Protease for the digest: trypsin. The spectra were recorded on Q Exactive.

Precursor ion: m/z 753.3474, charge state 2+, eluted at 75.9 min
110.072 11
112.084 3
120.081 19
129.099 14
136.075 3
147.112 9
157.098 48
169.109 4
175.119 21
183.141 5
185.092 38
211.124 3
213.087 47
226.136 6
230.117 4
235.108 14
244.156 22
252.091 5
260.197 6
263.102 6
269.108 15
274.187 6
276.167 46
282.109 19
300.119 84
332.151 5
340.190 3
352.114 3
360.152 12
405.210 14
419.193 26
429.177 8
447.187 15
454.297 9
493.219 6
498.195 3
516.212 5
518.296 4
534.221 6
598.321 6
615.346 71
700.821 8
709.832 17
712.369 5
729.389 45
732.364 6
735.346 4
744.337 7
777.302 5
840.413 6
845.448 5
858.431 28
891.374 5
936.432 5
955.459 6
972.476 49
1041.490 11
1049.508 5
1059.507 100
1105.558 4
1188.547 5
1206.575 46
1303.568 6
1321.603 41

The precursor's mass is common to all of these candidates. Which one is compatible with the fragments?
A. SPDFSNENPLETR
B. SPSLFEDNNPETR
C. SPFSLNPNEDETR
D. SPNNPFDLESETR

Select A (SPDFSNENPLETR). How many b and y ions does each candidate match? 17 for A, 6 for B, 7 for C and 6 for D.

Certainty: very strong
Peak assignments: {"y1 +R": 175.12, "y2 +T": 276.17, "y3 +E": 405.21, "y4 +L": 518.30, "y5 +P": 615.35, "y6 +N": 729.39, "y7 +E": 858.43, "y8 +N": 972.48, "y9 +S": 1059.51, "y10 +F": 1206.58, "y11 +D": 1321.60, "y12++ +P": 709.83, "b2 +SP": 185.09, "b3 +D": 300.12, "b4 +F": 447.19, "b5 +S": 534.22, "b7 +NE": 777.30, "y5-NH3": 598.32, "y6-NH3": 712.37, "y7-H2O": 840.41, "y9-H2O": 1041.49, "y12-H2O++": 700.82, "b3-H2O": 282.11, "b4-H2O": 429.18, "b5-H2O": 516.21, "a2": 157.10, "a4": 419.19, "p-H2O++": 744.34, "internal-PD": 213.09, "internal-FS": 235.11, "internal-DF": 263.10, "Imm-F": 120.08}